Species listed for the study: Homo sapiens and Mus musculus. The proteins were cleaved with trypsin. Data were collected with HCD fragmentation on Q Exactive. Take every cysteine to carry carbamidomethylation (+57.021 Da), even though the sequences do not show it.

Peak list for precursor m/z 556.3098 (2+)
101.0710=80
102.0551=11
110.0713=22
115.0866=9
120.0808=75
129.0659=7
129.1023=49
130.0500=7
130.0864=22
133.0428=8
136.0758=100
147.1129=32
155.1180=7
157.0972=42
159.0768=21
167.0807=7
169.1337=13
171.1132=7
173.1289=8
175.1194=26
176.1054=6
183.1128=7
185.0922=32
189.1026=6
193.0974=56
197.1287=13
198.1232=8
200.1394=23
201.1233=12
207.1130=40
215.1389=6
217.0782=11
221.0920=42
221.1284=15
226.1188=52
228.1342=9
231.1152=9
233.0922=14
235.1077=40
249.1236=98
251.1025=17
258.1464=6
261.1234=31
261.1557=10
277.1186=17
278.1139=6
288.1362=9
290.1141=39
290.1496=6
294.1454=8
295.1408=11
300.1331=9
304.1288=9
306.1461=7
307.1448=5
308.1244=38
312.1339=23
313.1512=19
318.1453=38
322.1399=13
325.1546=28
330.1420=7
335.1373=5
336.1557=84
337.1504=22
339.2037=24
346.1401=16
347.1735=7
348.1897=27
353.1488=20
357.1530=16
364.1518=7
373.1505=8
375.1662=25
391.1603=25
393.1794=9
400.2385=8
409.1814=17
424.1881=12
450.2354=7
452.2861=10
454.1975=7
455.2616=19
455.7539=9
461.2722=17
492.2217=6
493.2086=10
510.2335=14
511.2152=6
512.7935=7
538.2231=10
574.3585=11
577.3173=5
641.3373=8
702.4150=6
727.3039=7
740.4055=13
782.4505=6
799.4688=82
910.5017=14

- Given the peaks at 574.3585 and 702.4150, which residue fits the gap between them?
  It works out to 128.0565, which fits glutamine (Q) (residue mass 128.0586).

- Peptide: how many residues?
  The peptide is 10 residues long.

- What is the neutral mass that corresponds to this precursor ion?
  Neutral mass = 2 × (m/z − 1.00728) = 1110.605 Da.

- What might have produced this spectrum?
  SPQPQLLSNK (prob. 99%)

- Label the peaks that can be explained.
  m/z 101.0710: imm Q
m/z 129.1023: y1-H2O
m/z 130.0864: y1-NH3
m/z 147.1129: y1
m/z 157.0972: a2
m/z 167.0807: b2-H2O
m/z 185.0922: b2
m/z 261.1557: y2
m/z 295.1408: b3-H2O
m/z 313.1512: b3
m/z 348.1897: y3
m/z 393.1794: b4-NH3
m/z 400.2385: y7 2+
m/z 455.2616: y8-H2O 2+
m/z 455.7539: y8-NH3 2+
m/z 461.2722: y4
m/z 512.7935: y9 2+
m/z 574.3585: y5
m/z 702.4150: y6
m/z 799.4688: y7
m/z 910.5017: y8-NH3

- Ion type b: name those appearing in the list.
  b2 and b3.